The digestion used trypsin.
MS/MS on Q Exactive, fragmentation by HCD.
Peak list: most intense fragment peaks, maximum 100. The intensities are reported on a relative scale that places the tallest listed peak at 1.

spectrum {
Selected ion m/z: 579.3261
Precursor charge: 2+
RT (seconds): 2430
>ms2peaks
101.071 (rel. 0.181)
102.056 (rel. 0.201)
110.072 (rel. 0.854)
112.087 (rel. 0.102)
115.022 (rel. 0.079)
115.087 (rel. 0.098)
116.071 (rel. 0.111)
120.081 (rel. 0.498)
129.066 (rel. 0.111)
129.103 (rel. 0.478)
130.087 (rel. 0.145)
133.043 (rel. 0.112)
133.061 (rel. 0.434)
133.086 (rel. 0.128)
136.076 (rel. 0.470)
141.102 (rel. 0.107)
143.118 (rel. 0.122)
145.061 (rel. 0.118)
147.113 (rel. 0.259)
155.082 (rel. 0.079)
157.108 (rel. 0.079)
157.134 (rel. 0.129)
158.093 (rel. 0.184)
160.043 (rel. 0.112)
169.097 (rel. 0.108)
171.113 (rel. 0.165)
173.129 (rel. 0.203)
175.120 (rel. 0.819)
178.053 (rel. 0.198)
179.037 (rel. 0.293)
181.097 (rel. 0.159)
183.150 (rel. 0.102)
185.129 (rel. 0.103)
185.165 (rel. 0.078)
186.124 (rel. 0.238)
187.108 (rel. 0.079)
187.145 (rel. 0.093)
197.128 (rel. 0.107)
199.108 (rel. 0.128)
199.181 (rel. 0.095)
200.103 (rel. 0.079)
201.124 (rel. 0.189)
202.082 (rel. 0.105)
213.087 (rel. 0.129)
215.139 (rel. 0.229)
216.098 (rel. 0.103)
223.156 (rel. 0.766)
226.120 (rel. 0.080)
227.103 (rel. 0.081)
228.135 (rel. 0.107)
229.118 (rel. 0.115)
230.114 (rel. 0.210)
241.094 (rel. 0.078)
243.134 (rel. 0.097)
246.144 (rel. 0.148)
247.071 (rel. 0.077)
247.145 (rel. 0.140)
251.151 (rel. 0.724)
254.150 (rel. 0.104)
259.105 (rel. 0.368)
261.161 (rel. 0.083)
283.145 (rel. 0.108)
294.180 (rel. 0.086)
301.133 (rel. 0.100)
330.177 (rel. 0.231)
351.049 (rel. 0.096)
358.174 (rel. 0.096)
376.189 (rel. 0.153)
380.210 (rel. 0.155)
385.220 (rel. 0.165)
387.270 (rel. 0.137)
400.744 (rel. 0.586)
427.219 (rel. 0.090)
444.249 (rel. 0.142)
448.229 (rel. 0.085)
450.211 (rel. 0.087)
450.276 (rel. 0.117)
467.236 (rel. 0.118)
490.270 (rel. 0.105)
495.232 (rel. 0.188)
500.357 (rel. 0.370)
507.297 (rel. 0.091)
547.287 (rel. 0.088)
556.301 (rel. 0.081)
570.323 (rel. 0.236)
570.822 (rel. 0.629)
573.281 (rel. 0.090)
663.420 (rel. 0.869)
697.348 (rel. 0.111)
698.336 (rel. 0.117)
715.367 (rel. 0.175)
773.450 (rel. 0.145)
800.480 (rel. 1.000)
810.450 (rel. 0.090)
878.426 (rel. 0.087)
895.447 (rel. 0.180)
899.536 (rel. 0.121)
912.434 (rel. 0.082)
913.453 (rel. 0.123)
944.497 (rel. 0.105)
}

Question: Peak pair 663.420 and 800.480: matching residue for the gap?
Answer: Spacing 137.060 -> histidine (H), residue mass 137.059.

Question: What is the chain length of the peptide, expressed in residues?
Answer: Number of residues: 10.

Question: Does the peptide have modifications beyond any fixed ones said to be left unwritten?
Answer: No.

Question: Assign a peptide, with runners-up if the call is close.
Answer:
#1 GSNVHYLLVR 99%

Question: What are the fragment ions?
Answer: 110.072 [Imm-H] | 112.087 [Imm-R-NH3] | 136.076 [Imm-Y] | 145.061 [b2] | 157.108 [y1-H2O] | 158.093 [y1-NH3] | 175.120 [y1] | 241.094 [b3-H2O] | 259.105 [b3] | 330.177 [a4] | 358.174 [b4] | 387.270 [y3] | 400.744 [y6^2] | 450.276 [y7^2] | 467.236 [a5] | 495.232 [b5] | 500.357 [y4] | 507.297 [y8^2] | 570.323 [parent-H2O^2] | 663.420 [y5] | 800.480 [y6]

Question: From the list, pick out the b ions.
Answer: b2, b3, b4 and b5.

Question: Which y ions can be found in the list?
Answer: y1, y3, y4, y5, y6, y7 and y8.